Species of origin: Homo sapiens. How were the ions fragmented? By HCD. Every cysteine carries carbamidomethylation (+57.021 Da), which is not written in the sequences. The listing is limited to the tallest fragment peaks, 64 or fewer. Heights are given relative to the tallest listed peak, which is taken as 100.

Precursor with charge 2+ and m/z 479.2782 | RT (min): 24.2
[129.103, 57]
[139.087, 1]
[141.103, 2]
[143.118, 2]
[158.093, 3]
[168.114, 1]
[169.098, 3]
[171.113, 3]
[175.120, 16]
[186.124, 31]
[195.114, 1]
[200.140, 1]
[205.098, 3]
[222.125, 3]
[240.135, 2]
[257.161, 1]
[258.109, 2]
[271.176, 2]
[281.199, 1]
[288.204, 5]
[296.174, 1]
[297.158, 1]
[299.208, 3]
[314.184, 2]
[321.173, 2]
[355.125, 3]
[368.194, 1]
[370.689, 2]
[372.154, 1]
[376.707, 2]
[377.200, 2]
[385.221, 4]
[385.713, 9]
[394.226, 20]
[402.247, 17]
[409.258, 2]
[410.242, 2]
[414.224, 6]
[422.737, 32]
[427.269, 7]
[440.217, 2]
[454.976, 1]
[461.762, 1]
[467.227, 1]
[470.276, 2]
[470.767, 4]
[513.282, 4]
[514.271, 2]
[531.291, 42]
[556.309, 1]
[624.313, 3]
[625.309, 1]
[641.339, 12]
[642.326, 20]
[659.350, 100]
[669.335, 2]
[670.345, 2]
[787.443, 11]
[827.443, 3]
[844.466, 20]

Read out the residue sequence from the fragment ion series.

A precursor at m/z 479.2782 with charge 2+ means a neutral mass of 956.542 Da.

y series | from C-terminus | start H2O + H+ (19.018):
y1 175.120: +156.102 = R
y2 288.204: +113.084 = L/I
y3 402.247: +114.043 = N
y4 531.291: +129.044 = E
y5 659.350: +128.059 = Q
y6 787.443: +128.093 = K
y7 844.466: +57.023 = G
Going from the last y ion to the whole peptide (MH+): 113.08 = L/I

Beginning at a proton (1.007), read the b ions from the N-terminus:
b2 171.113: +170.106 = tentatively A + V, or G + L/I, order unknown
b3 299.208: +128.095 = K
b4 427.269: +128.061 = Q
b5 556.309: +129.040 = E
What remains between the final b ion and the whole peptide (MH+, less water)? 383.23 = a stretch of undetermined residues

Peptide: LGKQENIR | calculated mass: 956.540 Da. Note that the steps do not separate L from I.

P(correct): 99%
Peaks accounted for:
143.118 a2
158.093 y1-NH3
171.113 b2
175.120 y1
186.124 int(GK)
257.161 int(KQ)
258.109 int(QE)
271.176 y2-NH3
281.199 b3-H2O
288.204 y2
299.208 b3
314.184 int(GKQ)
321.173 y5-H2O 2+
372.154 int(QEN)
385.221 y3-NH3
385.713 y6-NH3 2+
394.226 y6 2+
402.247 y3
409.258 b4-H2O
410.242 b4-NH3
414.224 y7-NH3 2+
422.737 y7 2+
427.269 b4
470.276 precursor-H2O 2+
470.767 precursor-NH3 2+
513.282 y4-H2O
531.291 y4
556.309 b5
641.339 y5-H2O
642.326 y5-NH3
659.350 y5
787.443 y6
827.443 y7-NH3
844.466 y7